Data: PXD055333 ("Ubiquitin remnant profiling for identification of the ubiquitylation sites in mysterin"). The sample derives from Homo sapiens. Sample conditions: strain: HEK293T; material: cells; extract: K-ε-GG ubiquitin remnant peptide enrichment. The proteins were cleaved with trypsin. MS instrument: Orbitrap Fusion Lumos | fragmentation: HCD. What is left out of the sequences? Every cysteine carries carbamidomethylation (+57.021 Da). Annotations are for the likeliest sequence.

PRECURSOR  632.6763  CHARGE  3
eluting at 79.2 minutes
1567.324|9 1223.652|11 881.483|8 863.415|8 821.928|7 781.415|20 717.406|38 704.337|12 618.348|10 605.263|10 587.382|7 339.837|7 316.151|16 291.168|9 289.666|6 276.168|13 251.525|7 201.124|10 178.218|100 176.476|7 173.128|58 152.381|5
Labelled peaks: 291.168 y(3) +GSK, 618.348 y(6) +VVE, 781.415 y(7) +Y, 1223.652 y(10) +TK(gg)V, 717.406 y(12) 2+ +PL, 201.124 b(2) +SI, 316.151 b(3) +D, 173.128 a(2)
Assignment: SIDFPLTK(gg)VYVVEGSK
Confidence: probable, 90%
Mods: a diglycine remnant of ubiquitin on K8 | Calculated monoisotopic mass: 1895.0040 Da | Precursor mass error: +1.6 ppm | Cleavages seen: 7 of 15 | Protein match: CAAX prenyl protease 1 homolog (ZMPSTE24, O75844) | Location: 244-259 | Protein's organism: Homo sapiens | Residues the ladder does not order: S1-I2, P5-L6, T7-V9, V11-E13, G14-K16